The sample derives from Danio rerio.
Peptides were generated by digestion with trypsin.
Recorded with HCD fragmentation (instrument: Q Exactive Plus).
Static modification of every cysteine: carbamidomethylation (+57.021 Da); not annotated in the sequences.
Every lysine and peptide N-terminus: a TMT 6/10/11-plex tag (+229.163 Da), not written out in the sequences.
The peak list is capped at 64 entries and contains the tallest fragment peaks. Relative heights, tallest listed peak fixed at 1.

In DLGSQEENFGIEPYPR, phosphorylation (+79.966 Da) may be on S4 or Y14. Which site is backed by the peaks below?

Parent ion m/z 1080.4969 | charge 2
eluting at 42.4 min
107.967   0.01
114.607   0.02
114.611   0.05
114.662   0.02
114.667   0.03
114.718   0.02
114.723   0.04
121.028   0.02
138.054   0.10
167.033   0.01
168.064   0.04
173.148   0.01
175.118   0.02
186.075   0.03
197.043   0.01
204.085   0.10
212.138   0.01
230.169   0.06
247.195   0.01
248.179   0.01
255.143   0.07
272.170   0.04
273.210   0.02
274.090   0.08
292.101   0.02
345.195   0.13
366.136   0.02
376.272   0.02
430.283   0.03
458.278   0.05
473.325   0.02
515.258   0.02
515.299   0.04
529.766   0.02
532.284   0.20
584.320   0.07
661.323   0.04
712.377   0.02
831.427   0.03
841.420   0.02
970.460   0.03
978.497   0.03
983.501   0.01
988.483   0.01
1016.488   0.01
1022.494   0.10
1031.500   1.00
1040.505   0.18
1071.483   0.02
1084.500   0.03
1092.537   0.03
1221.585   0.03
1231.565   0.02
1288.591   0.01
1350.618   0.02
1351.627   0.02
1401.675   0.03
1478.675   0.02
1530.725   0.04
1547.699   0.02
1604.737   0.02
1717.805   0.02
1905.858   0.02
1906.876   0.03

Ion evidence (y4 at 532.284, y5 at 661.323 and y9 at 1092.537) fits S4, not Y14. The modification is located at S4, i.e. DLGS[Phospho]QEENFGIEPYPR.

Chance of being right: 99%
Fragment ions: 175.118 -> y1 | 230.169 -> cleaved tag | 255.143 -> y2-NH3 | 272.170 -> y2 | 345.195 -> b1 | 430.283 -> a2 | 458.278 -> b2 | 515.258 -> y4-NH3 | 515.299 -> b3 | 532.284 -> y4 | 584.320 -> b4-H3PO4 | 661.323 -> y5 | 712.377 -> b5-H3PO4 | 831.427 -> y7 | 841.420 -> b6-H3PO4 | 970.460 -> b7-H3PO4 | 978.497 -> y8 | 1031.500 -> precursor-H3PO4++ | 1071.483 -> precursor-H2O++ | 1084.500 -> b8-H3PO4 | 1092.537 -> y9 | 1221.585 -> y10 | 1231.565 -> b9-H3PO4 | 1288.591 -> b10-H3PO4 | 1350.618 -> y11 | 1351.627 -> y11 13C | 1401.675 -> b11-H3PO4 | 1478.675 -> y12 | 1530.725 -> b12-H3PO4 | 1547.699 -> y13-H3PO4 | 1604.737 -> y14-H3PO4 | 1717.805 -> y15-H3PO4